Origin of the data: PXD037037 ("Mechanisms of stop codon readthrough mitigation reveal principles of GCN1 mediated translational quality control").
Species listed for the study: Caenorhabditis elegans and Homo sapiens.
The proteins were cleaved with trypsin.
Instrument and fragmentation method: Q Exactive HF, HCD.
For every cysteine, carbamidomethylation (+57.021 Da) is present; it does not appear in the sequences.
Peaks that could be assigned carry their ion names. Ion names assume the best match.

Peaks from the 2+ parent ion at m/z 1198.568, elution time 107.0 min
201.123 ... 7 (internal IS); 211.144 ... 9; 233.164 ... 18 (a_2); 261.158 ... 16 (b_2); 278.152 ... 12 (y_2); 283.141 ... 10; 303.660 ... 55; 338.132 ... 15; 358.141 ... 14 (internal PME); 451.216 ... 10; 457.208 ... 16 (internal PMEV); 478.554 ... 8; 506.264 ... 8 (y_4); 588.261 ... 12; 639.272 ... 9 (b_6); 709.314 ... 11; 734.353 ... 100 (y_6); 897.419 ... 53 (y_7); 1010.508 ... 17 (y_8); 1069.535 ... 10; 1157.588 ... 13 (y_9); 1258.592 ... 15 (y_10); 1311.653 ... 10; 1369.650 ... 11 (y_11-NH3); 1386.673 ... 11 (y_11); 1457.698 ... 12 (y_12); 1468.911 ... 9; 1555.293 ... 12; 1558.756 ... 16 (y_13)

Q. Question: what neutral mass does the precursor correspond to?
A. Taking the proton mass 1.00728 off the m/z and then multiplying by 2 gives 2395.121 Da.

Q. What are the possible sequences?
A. FISGSM[Oxidation]AGATAQTFIYPMEVMK - secure

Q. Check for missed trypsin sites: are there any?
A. No missed cleavages.

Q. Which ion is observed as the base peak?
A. The peak at m/z 734.353 belongs to y_6, i.e. the last 6 residues (PMEVMK), charge 1+.

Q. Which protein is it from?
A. Mitochondrial adenyl nucleotide antiporter SLC25A24 (SLC25A24, Q6NUK1, Homo sapiens), residues 292 to 313.